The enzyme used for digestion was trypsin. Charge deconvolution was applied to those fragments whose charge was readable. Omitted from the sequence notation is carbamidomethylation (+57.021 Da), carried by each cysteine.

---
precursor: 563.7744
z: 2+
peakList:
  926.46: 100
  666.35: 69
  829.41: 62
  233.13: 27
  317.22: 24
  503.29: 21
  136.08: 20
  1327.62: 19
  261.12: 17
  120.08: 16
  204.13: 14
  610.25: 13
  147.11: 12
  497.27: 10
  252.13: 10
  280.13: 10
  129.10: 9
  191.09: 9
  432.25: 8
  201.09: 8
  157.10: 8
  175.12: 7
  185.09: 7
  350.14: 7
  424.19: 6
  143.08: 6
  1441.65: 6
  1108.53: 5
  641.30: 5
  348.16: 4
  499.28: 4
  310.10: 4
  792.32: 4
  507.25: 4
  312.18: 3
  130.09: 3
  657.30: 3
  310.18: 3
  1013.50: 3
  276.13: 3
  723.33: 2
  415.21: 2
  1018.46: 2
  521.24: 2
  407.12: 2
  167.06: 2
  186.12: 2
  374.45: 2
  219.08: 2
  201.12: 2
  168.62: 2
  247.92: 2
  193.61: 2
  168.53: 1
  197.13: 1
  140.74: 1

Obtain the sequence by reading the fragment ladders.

Since the precursor at m/z 563.7744 has charge 2+, its neutral mass is 1125.534 Da.

Series: y; read from: C-terminus; start: water plus a proton (19.018):
y1 147.11: +128.09 = K
y2 204.13: +57.02 = G
y3 317.22: +113.09 = L/I
y4 432.25: +115.03 = D
y5 503.29: +71.04 = A
y6 666.35: +163.06 = Y
y7 829.41: +163.06 = Y
y8 926.46: +97.05 = P
y9 1013.50: +87.04 = S
Final y -> MH+: 113.04 = A with the terminal +42.01

The spectrum matches (+42.01)-ASPYYADLGK, whose calculated mass is 1125.534 Da. The mass differences alone cannot distinguish L from I.

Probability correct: 0.99
Matched peaks: y1-H2O 129.10 | y1-NH3 130.09 | imm. Y 136.08 | y1 147.11 | int(SP-CO) 157.10 | int(SP) 185.09 | y2-H2O 186.12 | b2 201.09 | y2 204.13 | int(PY-CO) 233.13 | int(PY) 261.12 | b3-H2O 280.13 | y3 317.22 | int(YAD) 350.14 | y7++ 415.21 | int(PYY) 424.19 | y4 432.25 | y5 503.29 | y9++ 507.25 | int(PYYAD) 610.25 | y6 666.35 | b7-H2O 792.32 | y7 829.41 | y8 926.46 | y9 1013.50